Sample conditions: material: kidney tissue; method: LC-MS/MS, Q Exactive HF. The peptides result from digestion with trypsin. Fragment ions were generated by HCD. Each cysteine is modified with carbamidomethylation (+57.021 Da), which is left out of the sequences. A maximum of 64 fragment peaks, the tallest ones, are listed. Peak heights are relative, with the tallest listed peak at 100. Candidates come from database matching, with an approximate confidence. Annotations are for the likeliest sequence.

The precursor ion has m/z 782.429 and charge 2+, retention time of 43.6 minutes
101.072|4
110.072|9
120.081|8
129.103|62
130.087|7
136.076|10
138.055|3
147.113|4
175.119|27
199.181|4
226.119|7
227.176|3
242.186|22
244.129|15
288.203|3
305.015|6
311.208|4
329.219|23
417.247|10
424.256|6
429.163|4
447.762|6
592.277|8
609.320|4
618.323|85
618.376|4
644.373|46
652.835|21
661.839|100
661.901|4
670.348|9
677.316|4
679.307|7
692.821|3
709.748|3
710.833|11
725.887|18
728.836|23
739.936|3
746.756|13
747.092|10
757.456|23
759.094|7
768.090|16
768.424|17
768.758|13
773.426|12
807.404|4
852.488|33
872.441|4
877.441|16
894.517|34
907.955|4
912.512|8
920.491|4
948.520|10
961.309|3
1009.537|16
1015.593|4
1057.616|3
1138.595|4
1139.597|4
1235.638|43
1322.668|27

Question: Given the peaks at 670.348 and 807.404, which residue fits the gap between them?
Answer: Delta = 137.056; match: histidine (H) (residue mass 137.059).

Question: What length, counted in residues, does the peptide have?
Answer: Length: 14 residues.

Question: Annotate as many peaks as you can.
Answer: 175.119 y1 +R | 417.247 y3 +LE | 644.373 y6 +GAV | 757.456 y7 +I | 894.517 y8 +H | 447.762 y8(2+) | 1009.537 y9 +D | 1138.595 y10 +E | 1235.638 y11 +P | 618.323 y11(2+) | 1322.668 y12 +S | 661.839 y12(2+) | 725.887 y13(2+) +K | 242.186 b2 +IK | 329.219 b3 +S | 670.348 b6 +PED | 807.404 b7 +H | 920.491 b8 +I | 609.320 y11-H2O(2+) | 652.835 y12-H2O(2+) | 311.208 b3-H2O | 773.426 prec-H2O(2+) | 429.163 internal SPED | 592.277 internal PEDHI | 110.072 imm H | 1139.597 y10 iso1

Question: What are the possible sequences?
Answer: IKSPEDHIGAVLER
How sure: 0.99

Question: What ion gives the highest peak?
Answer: The ion y12(2+) gives the peak at m/z 661.839; it corresponds to the last 12 residues (SPEDHIGAVLER), charge 2+.

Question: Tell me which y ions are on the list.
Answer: y1, y3, y6, y7, y8, y9, y10, y11, y12 and y13.

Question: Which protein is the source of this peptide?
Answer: Nucleolar GTP-binding protein 2 (GNL2, Q13823), residues 387 to 400.

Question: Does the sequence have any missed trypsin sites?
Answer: Yes, 1: after K2.